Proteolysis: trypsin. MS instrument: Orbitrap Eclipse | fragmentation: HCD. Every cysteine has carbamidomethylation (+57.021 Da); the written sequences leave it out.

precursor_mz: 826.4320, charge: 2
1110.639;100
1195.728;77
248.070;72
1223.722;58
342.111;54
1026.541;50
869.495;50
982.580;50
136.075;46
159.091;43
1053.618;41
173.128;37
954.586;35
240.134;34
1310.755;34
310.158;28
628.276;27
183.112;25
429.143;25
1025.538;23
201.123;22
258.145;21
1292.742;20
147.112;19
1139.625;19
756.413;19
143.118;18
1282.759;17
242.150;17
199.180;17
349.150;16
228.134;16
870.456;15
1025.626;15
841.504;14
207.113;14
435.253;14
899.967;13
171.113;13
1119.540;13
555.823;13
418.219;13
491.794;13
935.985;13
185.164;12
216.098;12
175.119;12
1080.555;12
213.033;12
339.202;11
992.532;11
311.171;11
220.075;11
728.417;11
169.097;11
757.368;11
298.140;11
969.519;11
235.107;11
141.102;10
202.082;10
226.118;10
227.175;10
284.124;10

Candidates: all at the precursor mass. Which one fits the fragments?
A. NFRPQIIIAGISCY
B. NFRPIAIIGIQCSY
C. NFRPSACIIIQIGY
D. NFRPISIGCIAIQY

A fits best. Totals of matched b and y ions: 13 for A, 5 for B, 1 for C and 1 for D.

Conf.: very strong
Fragment annotation:
136.075  imm Y
240.134  int(GIS-H2O)
242.150  int(IAG)
258.145  int(GIS)
339.202  int(PQI)
342.111  y2
418.219  b3
429.143  y3
435.253  b7 2+
491.794  b8 2+
555.823  b10 2+
728.417  a6
756.413  b6
841.504  a7
869.495  b7
954.586  a8
982.580  b8
1025.626  a9
1053.618  b9
1110.639  b10
1195.728  a11
1223.722  b11
1282.759  a12
1292.742  b12-H2O
1310.755  b12